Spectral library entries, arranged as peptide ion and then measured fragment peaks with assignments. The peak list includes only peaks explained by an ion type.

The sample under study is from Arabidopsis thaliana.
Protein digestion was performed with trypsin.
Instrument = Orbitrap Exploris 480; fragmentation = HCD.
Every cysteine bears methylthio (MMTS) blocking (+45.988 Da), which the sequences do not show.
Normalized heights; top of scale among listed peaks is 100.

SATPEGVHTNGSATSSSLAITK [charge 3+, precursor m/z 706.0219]
129.103 (I=20)[y1-H2O]  130.087 (I=7)[y1-NH3]  131.082 (I=77)[a2]  147.113 (I=18)[y1]  159.077 (I=100)[b2]  173.093 (I=12)[AT internal]
199.109 (I=11)[TP internal]  227.103 (I=13)[PE internal]  230.151 (I=8)[y2-H2O]  248.161 (I=50)[y2]  260.125 (I=50)[b3]  284.125 (I=9)[PEG internal]
361.246 (I=21)[y3]  432.283 (I=19)[y4]  517.240 (I=10)[b11-H2O^2]  520.252 (I=19)[PEGVH internal]  526.246 (I=8)[b11^2]  545.367 (I=7)[y5]
619.652 (I=14)[y19^3]  632.401 (I=15)[y6]  719.432 (I=32)[y7]  737.882 (I=22)[y15^2]  806.465 (I=46)[y8]  815.927 (I=13)[y17^2]
871.939 (I=10)[y18-NH3^2]  880.452 (I=16)[y18^2]  907.513 (I=37)[y9]  919.971 (I=15)[y19-H2O^2]  920.469 (I=23)[y19-NH3^2]  928.974 (I=94)[y19^2]
978.549 (I=20)[y10]  1051.489 (I=9)[b11]  1065.583 (I=8)[y11]  1122.610 (I=12)[y12]  1236.648 (I=16)[y13]  1337.694 (I=18)[y14]
1474.745 (I=9)[y15]
Match probability: 99%

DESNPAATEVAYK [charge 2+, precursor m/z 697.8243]
129.103 (I=6)[y1-H2O]  130.087 (I=4)[y1-NH3]  136.076 (I=5)[Y immonium]  141.103 (I=4)[PA-CO internal]  147.113 (I=10)[y1]  169.098 (I=7)[PA internal]
174.088 (I=4)[SN-CO internal]  184.072 (I=3)[SN-H2O internal]  202.083 (I=9)[SN internal]  212.104 (I=2)[NP internal]  217.083 (I=46)[a2]  227.067 (I=2)[b2-H2O]
240.135 (I=6)[PAA internal]  245.078 (I=60)[b2]  310.177 (I=11)[y2]  314.099 (I=20)[b3-H2O]  330.167 (I=3)[TEV internal]  332.110 (I=12)[b3]
341.183 (I=3)[PAAT internal]  381.214 (I=12)[y3]  401.204 (I=4)[ATEV internal]  428.143 (I=10)[b4-H2O]  446.153 (I=3)[b4]  466.249 (I=4)[y9-H2O^2]
470.226 (I=9)[PAATE internal]  475.255 (I=39)[y9^2]  480.283 (I=11)[y4]  526.179 (I=3)[b5-NH3]  569.294 (I=11)[PAATEV internal]  597.217 (I=4)[b6-NH3]
609.326 (I=8)[y5]  710.374 (I=21)[y6]  763.400 (I=2)[y7-H2O]  781.411 (I=30)[y7]  852.449 (I=19)[y8]  931.491 (I=5)[y9-H2O]
949.502 (I=100)[y9]  1063.546 (I=7)[y10]  1150.578 (I=9)[y11]
Match probability: 99%